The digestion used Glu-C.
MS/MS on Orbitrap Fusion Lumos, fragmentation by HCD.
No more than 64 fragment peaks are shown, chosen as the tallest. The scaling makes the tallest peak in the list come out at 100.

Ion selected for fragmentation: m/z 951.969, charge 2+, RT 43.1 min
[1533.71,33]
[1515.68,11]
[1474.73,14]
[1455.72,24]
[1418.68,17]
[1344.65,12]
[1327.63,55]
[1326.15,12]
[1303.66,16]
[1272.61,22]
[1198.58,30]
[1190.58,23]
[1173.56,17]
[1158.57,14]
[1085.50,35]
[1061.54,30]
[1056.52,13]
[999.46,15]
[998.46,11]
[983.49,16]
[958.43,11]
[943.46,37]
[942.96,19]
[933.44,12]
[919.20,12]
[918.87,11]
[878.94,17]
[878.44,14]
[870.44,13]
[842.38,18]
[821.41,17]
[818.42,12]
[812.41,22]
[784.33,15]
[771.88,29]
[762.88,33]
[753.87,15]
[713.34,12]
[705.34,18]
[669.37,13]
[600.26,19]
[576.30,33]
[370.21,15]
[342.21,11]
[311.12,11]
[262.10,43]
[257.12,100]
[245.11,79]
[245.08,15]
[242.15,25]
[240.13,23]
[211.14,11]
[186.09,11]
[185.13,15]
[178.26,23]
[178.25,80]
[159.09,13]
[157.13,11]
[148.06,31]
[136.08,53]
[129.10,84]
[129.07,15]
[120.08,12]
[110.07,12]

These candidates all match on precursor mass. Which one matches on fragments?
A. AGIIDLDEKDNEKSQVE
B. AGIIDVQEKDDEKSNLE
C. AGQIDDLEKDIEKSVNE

C

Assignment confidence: confident
Peak identities: [(129.07, "b2"), (148.06, "y1"), (186.09, "int(GQ)"), (242.15, "int(QI)"), (245.08, "y2-NH3"), (257.12, "b3"), (262.10, "y2"), (342.21, "a4"), (370.21, "b4"), (576.30, "y5"), (600.26, "b6"), (705.34, "y6"), (713.34, "b7"), (762.88, "b14-H2O(2+)"), (771.88, "b14(2+)"), (812.41, "b15-H2O(2+)"), (818.42, "y7"), (821.41, "b15(2+)"), (842.38, "b8"), (878.44, "b16(2+)"), (878.94, "y15-H2O(2+)"), (933.44, "y8"), (942.96, "precursor-H2O(2+)"), (943.46, "precursor-NH3(2+)"), (1061.54, "y9"), (1085.50, "b10"), (1173.56, "y10-NH3"), (1190.58, "y10"), (1198.58, "b11"), (1303.66, "y11"), (1327.63, "b12"), (1418.68, "y12"), (1455.72, "b13"), (1533.71, "y13")]